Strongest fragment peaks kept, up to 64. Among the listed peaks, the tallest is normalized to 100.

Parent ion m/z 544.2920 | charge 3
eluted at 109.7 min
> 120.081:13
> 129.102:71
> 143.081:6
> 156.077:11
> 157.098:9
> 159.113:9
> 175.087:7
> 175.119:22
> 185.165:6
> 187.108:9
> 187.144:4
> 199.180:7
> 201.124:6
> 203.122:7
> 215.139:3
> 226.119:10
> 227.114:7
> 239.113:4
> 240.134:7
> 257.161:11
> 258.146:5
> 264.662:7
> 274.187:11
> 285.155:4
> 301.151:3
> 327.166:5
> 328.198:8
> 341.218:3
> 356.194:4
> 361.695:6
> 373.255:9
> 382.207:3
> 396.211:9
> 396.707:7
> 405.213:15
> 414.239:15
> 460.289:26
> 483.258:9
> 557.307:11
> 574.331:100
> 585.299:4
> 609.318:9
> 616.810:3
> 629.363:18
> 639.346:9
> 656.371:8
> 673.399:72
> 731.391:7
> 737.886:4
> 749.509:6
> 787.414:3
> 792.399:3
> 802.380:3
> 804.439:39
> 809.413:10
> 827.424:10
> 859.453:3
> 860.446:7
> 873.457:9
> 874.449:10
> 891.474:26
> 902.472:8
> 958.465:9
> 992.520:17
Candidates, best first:
1. GVKEPQTSMVNSVVR - confident, 99%
Modified residues: none; Formula: C68H119N21O23S; Error: +2.0 ppm; Backbone bonds with an ion: 12 of 14; Observed mass: 1629.854 Da
Labelled peaks:
  129.10 a2
  157.10 b2
  159.11 internal SV-CO
  175.12 y1
  187.11 internal SV
  226.12 internal PQ
  240.13 internal KE-H2O
  257.16 y2-NH3
  258.15 internal KE
  274.19 y2
  301.15 internal VNS
  327.17 internal PQT
  328.20 y6-H2O^2+
  361.70 b7-H2O^2+
  373.26 y3
  405.21 b8-H2O^2+
  460.29 y4
  483.26 internal KEPQ
  557.31 y5-NH3
  574.33 y5
  609.32 y11^2+
  639.35 b6
  656.37 y6-NH3
  673.40 y6
  737.89 y13^2+
  787.41 y14^2+
  804.44 y7
  809.41 b8-H2O
  827.42 b8
  873.46 y8-H2O
  874.45 y8-NH3
  891.47 y8
  958.47 b9
  992.52 y9

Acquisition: Recorded for this sample: organism: Synechococcus; treatment: cyanophage infection. Digestion was done with trypsin. Instrument = Q Exactive; fragmentation = HCD.